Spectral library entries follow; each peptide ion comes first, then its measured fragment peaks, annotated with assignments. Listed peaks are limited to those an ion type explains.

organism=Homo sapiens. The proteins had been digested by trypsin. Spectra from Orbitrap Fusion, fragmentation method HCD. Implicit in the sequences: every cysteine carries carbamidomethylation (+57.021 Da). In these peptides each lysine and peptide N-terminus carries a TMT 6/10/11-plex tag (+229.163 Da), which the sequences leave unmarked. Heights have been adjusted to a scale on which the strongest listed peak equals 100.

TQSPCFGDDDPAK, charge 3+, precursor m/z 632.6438
120.080 78 imm F
173.055 7 internal GD
185.091 6 internal SP
230.169 100 cleaved tag
272.686 42 y3(2+)
288.083 7 internal GDD
303.221 15 a1
331.216 41 b1
376.275 71 y1
430.286 16 y2-NH3
447.311 65 y2
459.274 31 b2
518.314 36 a3
528.297 13 b3-H2O
544.364 96 y3
546.304 64 b3
659.390 10 y4
774.415 10 y5
775.399 21 a5
803.397 29 b5
946.469 7 y7
Match probability: 99%

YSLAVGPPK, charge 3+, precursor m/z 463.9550
136.075 9 imm Y
230.170 100 cleaved tag
237.168 8 y2(2+)
285.694 12 y3(2+)
365.240 12 a1
376.277 36 y1
393.231 35 b1
473.326 54 y2
480.264 17 b2
565.363 5 a3
593.348 19 b3
627.406 9 y4
664.385 37 b4
Match probability: 99%

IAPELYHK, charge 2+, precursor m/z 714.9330
136.075 5 imm Y
169.097 3 internal AP
227.101 6 internal PE
230.169 100 cleaved tag
298.140 4 internal APE
301.129 2 internal YH
315.258 33 a1
340.186 7 internal PEL
343.253 45 b1
376.275 36 y1
386.299 8 a2
411.223 2 internal APEL
414.290 42 b2
503.252 3 internal PELY
508.290 3 y6(2+)
513.333 37 y2
543.809 2 y7(2+)
676.396 18 y3
725.473 4 a5
753.469 14 b5
789.481 9 y4
888.535 5 a6
916.532 11 b6
1015.571 37 y6
1053.588 4 b7
1086.611 21 y7
Match probability: 99%

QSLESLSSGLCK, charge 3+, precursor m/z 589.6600
133.042 1 imm C(cam)
230.169 33 cleaved tag
268.657 2 y2(2+)
345.197 4 y4-NH3(2+)
358.228 1 b1
359.249 2 y1-NH3
376.274 100 y1
445.259 3 b2
536.305 17 y2
558.343 4 b3
649.387 2 y3
687.383 8 b4
706.407 3 y4
756.410 5 b5-H2O
757.398 1 b5-NH3
774.418 10 b5
775.431 3 y5-H2O
793.441 2 y5
880.473 2 y6
887.493 2 b6
956.518 1 b7-H2O
Match probability: 99%